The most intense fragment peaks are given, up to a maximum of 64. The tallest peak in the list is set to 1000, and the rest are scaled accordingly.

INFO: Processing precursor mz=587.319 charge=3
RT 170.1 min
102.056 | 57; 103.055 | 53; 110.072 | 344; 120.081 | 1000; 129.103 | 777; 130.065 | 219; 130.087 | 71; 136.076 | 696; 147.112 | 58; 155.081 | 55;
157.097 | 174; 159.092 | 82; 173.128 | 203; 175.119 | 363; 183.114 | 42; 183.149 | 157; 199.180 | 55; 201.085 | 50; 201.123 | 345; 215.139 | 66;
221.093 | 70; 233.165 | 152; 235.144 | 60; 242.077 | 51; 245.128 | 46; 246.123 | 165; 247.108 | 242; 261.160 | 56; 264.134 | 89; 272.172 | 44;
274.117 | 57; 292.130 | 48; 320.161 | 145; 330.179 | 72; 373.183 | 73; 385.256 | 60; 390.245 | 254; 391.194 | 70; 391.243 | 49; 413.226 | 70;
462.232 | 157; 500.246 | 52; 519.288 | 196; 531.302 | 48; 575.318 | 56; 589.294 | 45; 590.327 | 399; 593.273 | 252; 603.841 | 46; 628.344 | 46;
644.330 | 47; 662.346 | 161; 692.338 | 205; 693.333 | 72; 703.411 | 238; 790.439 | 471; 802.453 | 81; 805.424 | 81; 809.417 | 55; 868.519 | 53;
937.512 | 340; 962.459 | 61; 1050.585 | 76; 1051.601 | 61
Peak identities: y1 at 147.112; y3 at 390.245; y4 at 519.288; y5 at 590.327; y6 at 703.411; y7 at 790.439; y8 at 937.512; y9 at 1050.585; y11++ at 603.841; b2 at 292.130; b3 at 391.194; y1-H2O at 129.103; y1-NH3 at 130.087; b2-H2O at 274.117; b3-H2O at 373.183; b5-H2O at 593.273; b6-H2O at 692.338; b6-NH3 at 693.333; b7-H2O at 805.424; a2 at 264.134; GV internal at 157.097; SL-CO internal at 173.128; SL-H2O internal at 183.114; AE internal at 201.085; SL internal at 201.123; YG internal at 221.093; LF-CO internal at 233.165; LF internal at 261.160; VYG internal at 320.161; E immonium at 102.056; F immonium at 120.081; Y immonium at 136.076
Peptide: QYVYGVLFSLAESRK
P(correct): 99%
Other candidates: none
Monoisotopic mass: 1758.9305 Da
Explained intensity: 68%
Protein match: Constitutive coactivator of PPAR-gamma-like protein 1 (FAM120A, Q9NZB2)
Precursor neutral mass: 1758.935 Da

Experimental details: The sample analysed here came from Homo sapiens. Experimental condition: material: fibroblast cells; treatment: interleukin 1-beta; extract: nuclear protein fraction; method: data-dependent LC-MS/MS, Q Exactive, label-free. enzyme=trypsin. How were the ions fragmented? By HCD.